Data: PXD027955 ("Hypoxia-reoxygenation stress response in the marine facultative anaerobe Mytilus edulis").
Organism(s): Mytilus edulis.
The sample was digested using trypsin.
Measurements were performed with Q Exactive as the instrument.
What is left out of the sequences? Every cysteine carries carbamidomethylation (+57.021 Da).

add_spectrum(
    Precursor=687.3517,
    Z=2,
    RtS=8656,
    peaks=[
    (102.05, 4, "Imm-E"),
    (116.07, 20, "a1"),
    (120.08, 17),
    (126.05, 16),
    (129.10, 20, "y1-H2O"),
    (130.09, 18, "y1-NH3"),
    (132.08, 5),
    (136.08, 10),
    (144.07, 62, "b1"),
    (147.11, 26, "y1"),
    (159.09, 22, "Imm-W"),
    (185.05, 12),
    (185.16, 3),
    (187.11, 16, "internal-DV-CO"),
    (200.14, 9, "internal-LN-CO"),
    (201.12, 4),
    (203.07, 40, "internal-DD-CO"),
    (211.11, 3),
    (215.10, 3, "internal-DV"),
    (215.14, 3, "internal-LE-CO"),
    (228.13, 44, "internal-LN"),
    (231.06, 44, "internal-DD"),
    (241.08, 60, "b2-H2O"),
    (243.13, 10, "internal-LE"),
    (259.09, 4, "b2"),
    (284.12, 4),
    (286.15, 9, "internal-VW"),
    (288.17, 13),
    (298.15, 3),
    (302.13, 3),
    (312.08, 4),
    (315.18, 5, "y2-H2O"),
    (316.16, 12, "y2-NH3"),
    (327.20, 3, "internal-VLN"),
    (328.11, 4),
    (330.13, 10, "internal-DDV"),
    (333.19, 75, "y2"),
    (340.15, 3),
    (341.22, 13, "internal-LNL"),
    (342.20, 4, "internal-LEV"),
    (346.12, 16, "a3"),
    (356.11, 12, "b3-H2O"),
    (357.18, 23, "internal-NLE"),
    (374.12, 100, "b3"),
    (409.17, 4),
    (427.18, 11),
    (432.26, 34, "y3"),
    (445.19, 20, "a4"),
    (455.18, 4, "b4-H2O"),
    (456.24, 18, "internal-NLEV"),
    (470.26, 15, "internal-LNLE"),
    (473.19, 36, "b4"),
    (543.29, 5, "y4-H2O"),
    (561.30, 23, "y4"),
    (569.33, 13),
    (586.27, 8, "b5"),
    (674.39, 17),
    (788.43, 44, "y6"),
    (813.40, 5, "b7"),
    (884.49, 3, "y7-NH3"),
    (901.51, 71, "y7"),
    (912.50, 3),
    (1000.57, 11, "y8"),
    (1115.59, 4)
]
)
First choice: [Acetyl]-TDDVLNLEVWK 99%
PTMs: acetylation on the N-terminus; Formula: C62H96N14O21; Theoretical neutral mass: 1372.6874 Da; Bonds covered: 9 of 10; Protein's organism: Mytilus edulis; Measured neutral mass: 1372.689 Da; Residues whose order the peaks leave open: N6-L7